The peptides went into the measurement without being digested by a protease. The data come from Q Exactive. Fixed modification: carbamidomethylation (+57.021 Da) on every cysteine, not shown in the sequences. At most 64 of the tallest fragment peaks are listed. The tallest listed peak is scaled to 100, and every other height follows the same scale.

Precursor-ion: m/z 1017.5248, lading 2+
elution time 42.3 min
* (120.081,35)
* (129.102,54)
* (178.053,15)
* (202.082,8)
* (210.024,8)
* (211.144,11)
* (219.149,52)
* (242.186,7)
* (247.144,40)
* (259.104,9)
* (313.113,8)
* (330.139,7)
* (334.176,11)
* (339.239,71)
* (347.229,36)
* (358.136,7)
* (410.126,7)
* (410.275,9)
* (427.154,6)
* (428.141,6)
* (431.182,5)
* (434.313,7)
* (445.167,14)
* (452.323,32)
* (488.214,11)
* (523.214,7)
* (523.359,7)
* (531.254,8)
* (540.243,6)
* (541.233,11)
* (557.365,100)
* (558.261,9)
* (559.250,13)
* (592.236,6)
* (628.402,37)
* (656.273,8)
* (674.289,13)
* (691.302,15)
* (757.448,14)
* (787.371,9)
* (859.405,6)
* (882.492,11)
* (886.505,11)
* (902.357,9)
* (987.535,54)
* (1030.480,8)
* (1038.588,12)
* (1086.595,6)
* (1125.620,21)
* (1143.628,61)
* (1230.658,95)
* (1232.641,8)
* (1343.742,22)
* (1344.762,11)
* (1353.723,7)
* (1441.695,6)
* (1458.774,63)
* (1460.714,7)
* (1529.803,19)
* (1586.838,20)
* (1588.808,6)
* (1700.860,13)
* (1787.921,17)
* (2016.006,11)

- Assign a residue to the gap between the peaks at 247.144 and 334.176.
  Difference 87.032, in line with serine (S) (residue mass 87.032).

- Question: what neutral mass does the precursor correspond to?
  By the relation M = (m/z − 1.00728) × 2, M is 2033.035 Da.

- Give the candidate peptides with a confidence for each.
  VFSNGADLSGVTEEAPLKLS
Match confidence: 0.99

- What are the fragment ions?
  y3 at 347.229; y5 at 557.365; y6 at 628.402; y7 at 757.448; y9 at 987.535; y10 at 1086.595; y11 at 1143.628; y12 at 1230.658; y13 at 1343.742; y14 at 1458.774; y15 at 1529.803; y16 at 1586.838; y17 at 1700.860; y18 at 1787.921; b2 at 247.144; b3 at 334.176; b7 at 691.302; y11-18 at 1125.620; b5-17 at 488.214; b6-18 at 558.261; b6-17 at 559.250; b8-17 at 787.371; b11-17 at 1030.480; a2 at 219.149; int SN at 202.082; int PL at 211.144; int LK at 242.186; int SNG at 259.104; int SNGA at 330.139; int PLK at 339.239; int NGAD at 358.136; int APLK at 410.275; int PLKL at 452.323; immonium F at 120.081

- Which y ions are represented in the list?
  y3, y5, y6, y7, y9, y10, y11, y12, y13, y14, y15, y16, y17 and y18.

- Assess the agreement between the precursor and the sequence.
  Computed m/z 1017.5231, giving +1.6 ppm error.